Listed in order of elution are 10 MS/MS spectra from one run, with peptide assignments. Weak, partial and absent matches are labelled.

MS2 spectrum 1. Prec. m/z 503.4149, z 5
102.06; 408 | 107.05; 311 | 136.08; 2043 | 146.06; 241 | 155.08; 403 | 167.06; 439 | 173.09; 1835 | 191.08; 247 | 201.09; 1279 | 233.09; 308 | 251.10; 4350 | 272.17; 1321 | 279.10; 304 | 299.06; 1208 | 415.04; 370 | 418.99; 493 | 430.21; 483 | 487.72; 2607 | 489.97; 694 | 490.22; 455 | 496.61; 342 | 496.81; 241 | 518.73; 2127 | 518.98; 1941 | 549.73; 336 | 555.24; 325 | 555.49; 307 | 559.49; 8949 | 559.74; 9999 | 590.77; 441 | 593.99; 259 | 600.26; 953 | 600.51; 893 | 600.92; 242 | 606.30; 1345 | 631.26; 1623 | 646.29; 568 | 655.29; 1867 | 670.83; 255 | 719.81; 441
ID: DYYDRGYDRGYDDRDYYSR
Probability: 0.90
Calculated monoisotopic mass: 2512.0316 Da | Backbone bonds with an ion: 5 of 18
Fragment matches:
imm Y	136.08
a(2)	251.10
b(2)	279.10
y(6)++	430.21
y(7)++	487.72
y(14)+++	600.92
b(10)++	631.26

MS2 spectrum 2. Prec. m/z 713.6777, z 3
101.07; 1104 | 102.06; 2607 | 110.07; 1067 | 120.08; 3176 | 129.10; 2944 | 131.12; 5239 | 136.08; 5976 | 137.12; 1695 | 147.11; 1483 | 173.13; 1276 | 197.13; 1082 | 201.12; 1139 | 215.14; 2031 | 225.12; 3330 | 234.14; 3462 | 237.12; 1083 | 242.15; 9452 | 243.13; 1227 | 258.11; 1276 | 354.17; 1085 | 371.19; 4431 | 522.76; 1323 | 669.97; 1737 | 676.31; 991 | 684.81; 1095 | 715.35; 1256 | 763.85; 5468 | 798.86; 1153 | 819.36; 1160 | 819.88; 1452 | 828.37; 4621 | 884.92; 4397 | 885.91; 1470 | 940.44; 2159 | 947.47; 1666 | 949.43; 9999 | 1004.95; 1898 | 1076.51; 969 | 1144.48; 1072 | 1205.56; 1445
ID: LQELEGTYEEN[Deamidated]ERALESK
Probability: 0.99
Calculated monoisotopic mass: 2138.0015 Da | Backbone bonds with an ion: 10 of 17
Fragment matches:
imm Q	101.07
imm E	102.06
y(1)-H2O	129.10
imm Y	136.08
y(1)	147.11
internal-EL-CO	215.14
b(2)-NH3	225.12
y(2)	234.14
b(2)	242.15
internal-EL	243.13
internal-QE	258.11
b(3)-NH3	354.17
b(3)	371.19
y(11)-NH3++	676.31
y(11)++	684.81
y(13)++	763.85
y(14)-H2O++	819.36
y(14)++	828.37
y(15)++	884.92
y(16)-H2O++	940.44
y(8)	947.47
y(16)++	949.43
y(17)-NH3++	1004.95
y(9)	1076.51
y(10)	1205.56

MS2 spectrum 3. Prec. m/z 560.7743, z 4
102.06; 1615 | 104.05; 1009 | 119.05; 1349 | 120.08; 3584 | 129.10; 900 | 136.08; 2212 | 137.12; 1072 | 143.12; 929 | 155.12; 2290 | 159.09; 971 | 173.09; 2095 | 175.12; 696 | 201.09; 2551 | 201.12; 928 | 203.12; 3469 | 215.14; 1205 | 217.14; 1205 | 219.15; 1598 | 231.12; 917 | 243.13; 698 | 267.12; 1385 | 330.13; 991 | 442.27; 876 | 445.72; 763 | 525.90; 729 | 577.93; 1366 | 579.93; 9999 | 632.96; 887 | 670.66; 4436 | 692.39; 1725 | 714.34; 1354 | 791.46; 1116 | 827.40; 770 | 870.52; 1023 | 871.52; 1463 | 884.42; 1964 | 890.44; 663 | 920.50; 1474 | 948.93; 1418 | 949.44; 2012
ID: VMLEDAEDRKYPENDLFR
Probability: 0.90
Calculated monoisotopic mass: 2239.0579 Da | Backbone bonds with an ion: 6 of 17
Fragment matches:
imm E	102.06
imm M	104.05
imm F	120.08
imm Y	136.08
y(1)	175.12
a(2)	203.12
b(2)	231.12
y(7)++	445.72
y(15)+++	632.96
y(16)+++	670.66
y(17)+++	714.34
y(14)++	884.42
y(7)	890.44
y(15)++	948.93
y(15)++ isotope	949.44

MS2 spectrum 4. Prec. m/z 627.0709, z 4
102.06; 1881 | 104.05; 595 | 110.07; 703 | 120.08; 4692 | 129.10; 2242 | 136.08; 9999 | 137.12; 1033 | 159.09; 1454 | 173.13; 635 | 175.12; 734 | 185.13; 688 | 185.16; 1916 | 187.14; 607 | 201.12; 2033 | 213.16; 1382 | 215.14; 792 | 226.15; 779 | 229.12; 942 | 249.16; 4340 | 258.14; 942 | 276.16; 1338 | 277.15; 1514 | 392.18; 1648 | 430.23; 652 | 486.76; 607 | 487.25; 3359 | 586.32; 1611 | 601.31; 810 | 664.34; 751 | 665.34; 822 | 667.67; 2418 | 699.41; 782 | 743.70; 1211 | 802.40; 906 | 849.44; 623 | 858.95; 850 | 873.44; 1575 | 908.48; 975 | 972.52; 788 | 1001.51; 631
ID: YLDIPKM[Oxidation]LDAEDIVGTARPDEK
Probability: 0.90
Calculated monoisotopic mass: 2504.2469 Da | Backbone bonds with an ion: 7 of 21
Fragment matches:
imm E	102.06
imm M	104.05
y(1)-H2O	129.10
imm Y	136.08
internal-IV-CO	185.16
internal-LD-CO	201.12
internal-IV	213.16
internal-PK	226.15
internal-LD	229.12
a(2)	249.16
y(2)-H2O	258.14
y(2)	276.16
b(2)	277.15
b(3)	392.18
y(9)++	486.76
b(4)-H2O	487.25
y(12)++	665.34
y(18)+++	667.67
y(20)+++	743.70
y(8)	873.44
y(9)	972.52

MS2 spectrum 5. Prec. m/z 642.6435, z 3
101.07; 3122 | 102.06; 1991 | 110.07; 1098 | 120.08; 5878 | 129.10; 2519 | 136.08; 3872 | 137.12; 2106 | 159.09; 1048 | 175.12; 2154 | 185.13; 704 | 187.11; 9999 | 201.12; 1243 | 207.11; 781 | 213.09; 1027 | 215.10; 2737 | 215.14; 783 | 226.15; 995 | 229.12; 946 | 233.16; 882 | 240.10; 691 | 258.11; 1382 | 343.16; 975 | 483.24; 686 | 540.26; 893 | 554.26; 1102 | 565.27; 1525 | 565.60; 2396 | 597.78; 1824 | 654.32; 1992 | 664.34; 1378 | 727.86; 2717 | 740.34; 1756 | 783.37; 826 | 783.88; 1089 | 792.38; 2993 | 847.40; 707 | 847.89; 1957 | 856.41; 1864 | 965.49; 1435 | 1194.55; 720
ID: DVQEFIDNPKWYTDR
Probability: 0.99
Calculated monoisotopic mass: 1924.8955 Da | Backbone bonds with an ion: 10 of 14
Fragment matches:
imm Q	101.07
imm E	102.06
imm F	120.08
imm Y	136.08
imm W	159.09
y(1)	175.12
a(2)	187.11
internal-ID-CO	201.12
b(2)	215.10
internal-PK	226.15
internal-ID	229.12
internal-QE-H2O	240.10
internal-QE	258.11
b(3)	343.16
y(7)++	483.24
y(8)++	540.26
y(4)	554.26
y(9)++	597.78
y(10)++	654.32
y(11)++	727.86
y(5)	740.34
y(12)-H2O++	783.37
y(12)++	792.38
y(13)-NH3++	847.89
y(13)++	856.41
y(7)	965.49
y(9)	1194.55

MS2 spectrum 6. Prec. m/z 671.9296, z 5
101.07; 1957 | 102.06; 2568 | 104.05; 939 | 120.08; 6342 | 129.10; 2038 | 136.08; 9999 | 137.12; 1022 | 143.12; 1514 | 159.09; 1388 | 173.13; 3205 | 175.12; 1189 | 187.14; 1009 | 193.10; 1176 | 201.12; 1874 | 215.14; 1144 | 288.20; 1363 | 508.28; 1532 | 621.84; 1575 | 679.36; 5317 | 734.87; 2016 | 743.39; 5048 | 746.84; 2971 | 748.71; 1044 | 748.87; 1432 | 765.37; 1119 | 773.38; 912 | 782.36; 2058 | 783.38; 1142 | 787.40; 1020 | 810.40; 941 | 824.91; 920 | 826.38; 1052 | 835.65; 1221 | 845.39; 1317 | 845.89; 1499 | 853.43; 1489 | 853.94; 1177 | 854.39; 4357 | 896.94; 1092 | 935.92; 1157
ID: QMRELEDRFASEASGYQDNIARLEEEIR
Probability: 0.90
Calculated monoisotopic mass: 3354.5899 Da | Backbone bonds with an ion: 10 of 27
Fragment matches:
a(1)	101.07
imm E	102.06
imm M	104.05
imm F	120.08
imm Y	136.08
y(1)	175.12
y(2)	288.20
y(8)++	508.28
y(10)++	621.84
y(11)++	679.36
y(12)-NH3++	734.87
y(12)++	743.39
b(12)++	746.84
b(13)++	782.36
y(13)++	824.91
b(15)-H2O++	845.39
b(15)-NH3++	845.89
y(14)++	853.43
b(15)++	854.39
y(15)++	896.94
b(16)++	935.92

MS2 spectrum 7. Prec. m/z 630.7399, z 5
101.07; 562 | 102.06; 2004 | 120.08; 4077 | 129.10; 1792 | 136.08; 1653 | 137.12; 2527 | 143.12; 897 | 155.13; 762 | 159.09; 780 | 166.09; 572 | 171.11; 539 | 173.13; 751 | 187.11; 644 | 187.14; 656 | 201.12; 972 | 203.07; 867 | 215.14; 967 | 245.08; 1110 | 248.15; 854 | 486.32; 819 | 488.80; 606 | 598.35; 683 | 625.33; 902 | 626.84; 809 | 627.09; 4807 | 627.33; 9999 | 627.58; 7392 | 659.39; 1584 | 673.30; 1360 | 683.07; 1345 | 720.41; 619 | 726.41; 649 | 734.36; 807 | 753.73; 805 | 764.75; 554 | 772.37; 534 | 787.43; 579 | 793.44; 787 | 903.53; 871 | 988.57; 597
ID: LTEDVDVSDEAGLDYLLSKDIKEVGLKGK
Probability: 0.90
Calculated monoisotopic mass: 3148.6391 Da | Backbone bonds with an ion: 7 of 28
Fragment matches:
imm E	102.06
y(1)-H2O	129.10
imm Y	136.08
y(2)-NH3	187.11
a(2)	187.14
b(2)	215.14
y(9)++	486.32
precursor-NH3^5	627.33
y(18)+++	659.39
b(6)	673.30
y(19)+++	683.07
b(7)	772.37
y(22)+++	793.44
y(16)++	903.53
y(18)++	988.57

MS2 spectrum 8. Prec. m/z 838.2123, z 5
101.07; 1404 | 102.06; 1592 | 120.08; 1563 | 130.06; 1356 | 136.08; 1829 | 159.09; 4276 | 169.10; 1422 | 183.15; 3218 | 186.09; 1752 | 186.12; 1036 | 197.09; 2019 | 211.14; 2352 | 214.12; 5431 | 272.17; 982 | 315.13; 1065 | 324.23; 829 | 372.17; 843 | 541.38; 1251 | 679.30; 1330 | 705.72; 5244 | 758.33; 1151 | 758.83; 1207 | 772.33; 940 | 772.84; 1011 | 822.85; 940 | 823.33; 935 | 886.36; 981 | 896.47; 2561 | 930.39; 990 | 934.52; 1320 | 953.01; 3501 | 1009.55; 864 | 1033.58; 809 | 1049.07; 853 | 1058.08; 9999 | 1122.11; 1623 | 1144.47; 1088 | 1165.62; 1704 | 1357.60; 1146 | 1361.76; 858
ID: VNPSQTHNNMYAWGQESGAPILTDDVSLQVFM[Oxidation]DHLKK
Probability: 0.60
Fragment matches:
imm Q	101.07
imm E	102.06
imm F	120.08
imm Y	136.08
imm W	159.09
a(2)	186.12
b(2)-NH3	197.09
b(2)	214.12
b(12)++	679.30
y(18)+++	705.72
y(15)++	896.47
y(16)++	953.01
y(17)++	1009.55
y(8)	1033.58
y(18)-H2O++	1049.07
y(18)++	1058.08
y(20)++	1122.11
y(21)++	1165.62
b(12)	1357.60
y(11)	1361.76

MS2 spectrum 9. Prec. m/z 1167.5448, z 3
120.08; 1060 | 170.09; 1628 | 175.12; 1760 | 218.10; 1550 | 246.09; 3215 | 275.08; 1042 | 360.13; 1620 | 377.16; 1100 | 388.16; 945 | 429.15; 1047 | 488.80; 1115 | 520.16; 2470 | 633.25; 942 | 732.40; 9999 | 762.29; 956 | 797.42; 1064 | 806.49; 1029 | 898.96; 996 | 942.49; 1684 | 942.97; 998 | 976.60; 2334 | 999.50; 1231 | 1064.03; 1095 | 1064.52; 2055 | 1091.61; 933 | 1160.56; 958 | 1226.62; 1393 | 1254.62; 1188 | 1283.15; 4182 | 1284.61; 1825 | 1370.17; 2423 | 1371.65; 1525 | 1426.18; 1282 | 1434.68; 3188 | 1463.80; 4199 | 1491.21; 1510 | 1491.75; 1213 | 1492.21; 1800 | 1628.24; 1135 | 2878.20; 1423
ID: [Carbamyl]-NMNC[Carbamidomethyl]IEMGGNPLENSGFEPGAFDGLKLNYLR
Probability: 0.90
Calculated monoisotopic mass: 3499.5959 Da | Backbone bonds with an ion: 11 of 30
Fragment matches:
imm F	120.08
y(1)	175.12
internal-MN-CO	218.10
internal-MN	246.09
internal-NC[Carbamidomethyl]	275.08
internal-MGGN	360.13
internal-NC[Carbamidomethyl]I	388.16
y(8)++	488.80
y(13)++	732.40
y(6)	806.49
y(16)++	898.96
y(17)++	942.49
y(8)	976.60
y(18)++	999.50
y(19)++	1064.03
y(19)++ isotope	1064.52
y(9)	1091.61
y(21)-NH3++	1160.56
y(23)++	1254.62
y(24)++	1283.15
y(13)	1463.80

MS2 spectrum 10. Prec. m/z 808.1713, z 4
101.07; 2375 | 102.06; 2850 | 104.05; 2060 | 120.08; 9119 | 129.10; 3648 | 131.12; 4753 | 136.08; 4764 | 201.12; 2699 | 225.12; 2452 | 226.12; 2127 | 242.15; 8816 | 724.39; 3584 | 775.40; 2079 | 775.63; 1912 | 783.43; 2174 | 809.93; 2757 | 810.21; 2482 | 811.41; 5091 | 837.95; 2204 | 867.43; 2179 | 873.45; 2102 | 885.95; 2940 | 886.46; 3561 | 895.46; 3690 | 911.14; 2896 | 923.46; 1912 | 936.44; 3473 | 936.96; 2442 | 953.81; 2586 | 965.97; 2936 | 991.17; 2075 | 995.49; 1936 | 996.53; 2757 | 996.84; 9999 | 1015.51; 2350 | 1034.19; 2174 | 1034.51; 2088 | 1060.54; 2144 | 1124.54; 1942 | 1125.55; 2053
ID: LQEEIQLKEEAEN[Deamidated]NLAAFRADVDAATLAR
Probability: 0.80
Other contenders: LQEEIQLKEEAENN[Deamidated]LAAFRADVDAATLAR (0.05)
Fragment matches (first sequence):
imm Q	101.07
imm E	102.06
imm F	120.08
b(2)-NH3	225.12
b(2)	242.15
y(14)++	724.39
y(16)++	837.95
y(17)-H2O++	886.46
y(17)++	895.46
y(26)+++	953.81
y(19)++	995.49
y(27)+++	996.84
y(21)++	1124.54

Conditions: Sample origin: Homo sapiens. Experimental condition: material: prostate tissue (FFPE radical prostatectomy); extract: whole cell protein extract, SAX fractionated; method: Super-SILAC spike-in reference, Q Exactive. The digesting enzyme was trypsin. Peptide fragmentation: HCD.